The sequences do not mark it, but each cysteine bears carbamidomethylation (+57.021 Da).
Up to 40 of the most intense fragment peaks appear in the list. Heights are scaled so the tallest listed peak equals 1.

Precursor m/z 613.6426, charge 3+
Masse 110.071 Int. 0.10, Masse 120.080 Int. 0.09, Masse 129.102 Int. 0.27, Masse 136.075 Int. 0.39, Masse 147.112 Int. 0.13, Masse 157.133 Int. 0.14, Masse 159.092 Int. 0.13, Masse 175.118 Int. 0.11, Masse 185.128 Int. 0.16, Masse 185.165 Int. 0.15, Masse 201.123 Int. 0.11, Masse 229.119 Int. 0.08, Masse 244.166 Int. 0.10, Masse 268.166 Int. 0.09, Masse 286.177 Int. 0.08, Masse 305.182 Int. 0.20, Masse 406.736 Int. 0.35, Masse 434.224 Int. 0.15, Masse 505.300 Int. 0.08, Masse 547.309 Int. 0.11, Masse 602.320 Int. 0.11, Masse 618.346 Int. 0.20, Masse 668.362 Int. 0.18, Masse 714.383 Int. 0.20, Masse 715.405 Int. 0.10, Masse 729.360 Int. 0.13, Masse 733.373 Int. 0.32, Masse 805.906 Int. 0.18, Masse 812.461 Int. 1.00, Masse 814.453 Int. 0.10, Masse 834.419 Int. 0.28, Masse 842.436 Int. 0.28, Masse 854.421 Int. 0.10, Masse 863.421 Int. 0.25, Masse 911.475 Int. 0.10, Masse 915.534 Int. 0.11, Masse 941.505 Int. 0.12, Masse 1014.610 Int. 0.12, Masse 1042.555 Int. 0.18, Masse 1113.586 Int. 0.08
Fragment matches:
mz,ion
147.112,y1
305.182,y3
434.224,y4
547.309,y5
618.346,y6
733.373,y7
834.419,y8
805.906,y14++
863.421,y15++
229.119,b2
714.383,b6
842.436,b7
129.102,y1-H2O
854.421,y15-H2O++
201.123,a2
157.133,int AI-CO
185.128,int AI
136.075,immonium Y
Ranking:
1) IDSRLEQYTN[Deamidated]AIEGTK | 99%
Chemical formula: C78H127N21O30; Theoretical neutral mass: 1837.9058 Da; Mass error: +0.1 ppm; Bonds covered: 11 of 15; Order not fixed by the main ion series: S3-E6, G14-T15

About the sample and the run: Organism of origin: Mus musculus. Sample conditions: material: keratinocytes; genotype: Cre-inducible TurboID-MAP3K1 transgenic. The protease here was trypsin. Instrument: Orbitrap Eclipse; fragmentation: HCD.